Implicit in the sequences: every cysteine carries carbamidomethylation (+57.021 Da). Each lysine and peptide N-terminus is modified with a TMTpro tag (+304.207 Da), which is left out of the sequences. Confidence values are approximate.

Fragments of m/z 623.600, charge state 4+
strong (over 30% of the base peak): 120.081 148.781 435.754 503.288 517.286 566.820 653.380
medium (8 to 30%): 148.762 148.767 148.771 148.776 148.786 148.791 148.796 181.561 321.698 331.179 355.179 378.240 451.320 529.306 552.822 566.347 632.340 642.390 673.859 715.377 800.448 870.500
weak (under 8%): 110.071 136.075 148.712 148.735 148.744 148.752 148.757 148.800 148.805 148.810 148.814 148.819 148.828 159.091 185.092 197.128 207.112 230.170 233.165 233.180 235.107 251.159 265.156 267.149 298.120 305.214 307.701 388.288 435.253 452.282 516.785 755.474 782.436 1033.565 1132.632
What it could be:
1. SHLLDYVMTTLLFSDK (prob. 99%)
Mods: only the fixed ones | Formula: C102[13C]14H185N21[15N]4O32S | Calculated mass: 2490.3689 Da | Cleavages seen: 11 of 15 | From protein: Pachytene checkpoint protein 2 homolog (TRIP13, Q15645) | Protein's organism: Homo sapiens | Measured neutral mass: 2490.371 Da | Order taken from the database: S1-H2, T9-L12
Peak annotations:
b5++	435.754
b6++	517.286
Imm-F	120.081
b7++	566.820
y3	653.380
y1	451.320
y2	566.347
b9-H2O++	673.859
y4	800.448
b2	529.306
b3	642.390
b4++	378.240
b5	870.500
b3++	321.698
b8++	632.340
b7	1132.632
b6	1033.565
b2++	265.156
whole tag	305.214
b4	755.474
internal FS-CO	207.112
Imm-H	110.071
Imm-Y	136.075
y4-H2O	782.436
internal FS	235.107

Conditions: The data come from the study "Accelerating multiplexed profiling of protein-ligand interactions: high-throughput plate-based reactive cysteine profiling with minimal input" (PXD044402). Sample organism: Homo sapiens. Sample details: strain: HEK293T; material: cell lysate; extract: DBIA-labelled cysteine peptides, streptavidin enrichment. Proteolytic enzyme: trypsin. Instrument: Orbitrap Eclipse; fragmentation: HCD.